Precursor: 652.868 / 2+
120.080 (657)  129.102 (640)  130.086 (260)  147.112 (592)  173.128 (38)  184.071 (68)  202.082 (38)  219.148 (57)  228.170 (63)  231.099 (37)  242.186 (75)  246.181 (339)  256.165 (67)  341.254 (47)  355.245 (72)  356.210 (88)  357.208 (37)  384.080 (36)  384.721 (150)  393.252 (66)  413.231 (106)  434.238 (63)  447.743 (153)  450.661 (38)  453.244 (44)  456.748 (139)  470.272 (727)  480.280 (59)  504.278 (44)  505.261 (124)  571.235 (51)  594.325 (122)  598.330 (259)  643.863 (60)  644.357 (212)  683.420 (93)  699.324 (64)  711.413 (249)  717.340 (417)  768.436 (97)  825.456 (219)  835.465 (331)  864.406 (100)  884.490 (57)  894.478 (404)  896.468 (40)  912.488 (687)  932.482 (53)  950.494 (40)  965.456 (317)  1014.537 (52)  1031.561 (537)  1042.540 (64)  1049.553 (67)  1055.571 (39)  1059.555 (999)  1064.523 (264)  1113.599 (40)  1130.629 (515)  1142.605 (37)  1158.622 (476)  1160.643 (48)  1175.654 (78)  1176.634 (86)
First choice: RVVDGALGGSFVK (high)
PTMs: none
Molecular formula: C58H97N17O17
Theoretical neutral mass: 1303.7248 Da
Explained intensity: 80%
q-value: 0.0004
Precursor neutral mass: 1303.721 Da
Specificity: one end was not made by the enzyme
Order not fixed by the main ion series: R1-V2, G5-A6
Ion assignments:
- 120.080: F immonium
- 129.102: y1-H2O
- 130.086: y1-NH3
- 147.112: y1
- 184.071: internal GGS-H2O
- 202.082: internal GGS
- 228.170: y2-H2O
- 246.181: y2
- 355.245: b3
- 356.210: b7++
- 384.721: b8++
- 393.252: y3
- 413.231: b9++
- 447.743: b10-H2O++
- 453.244: b4-NH3
- 456.748: b10++
- 470.272: b4
- 480.280: y4
- 594.325: y6
- 598.330: b6
- 643.863: prec-H2O++
- 644.357: prec-NH3++
- 683.420: a7
- 711.413: b7
- 768.436: b8
- 825.456: b9
- 835.465: y9
- 884.490: a10
- 894.478: b10-H2O
- 912.488: b10
- 932.482: y10-H2O
- 950.494: y10
- 1031.561: a11
- 1049.553: y11
- 1059.555: b11
- 1130.629: a12
- 1158.622: b12

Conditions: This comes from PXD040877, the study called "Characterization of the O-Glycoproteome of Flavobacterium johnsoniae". The specimen is from Flavobacterium johnsoniae UW101. The sample: strain: UW101; extract: SDS-PAGE gel bands, trypsin digest. The proteins were cleaved with trypsin. The measurements were made on Orbitrap Fusion Lumos.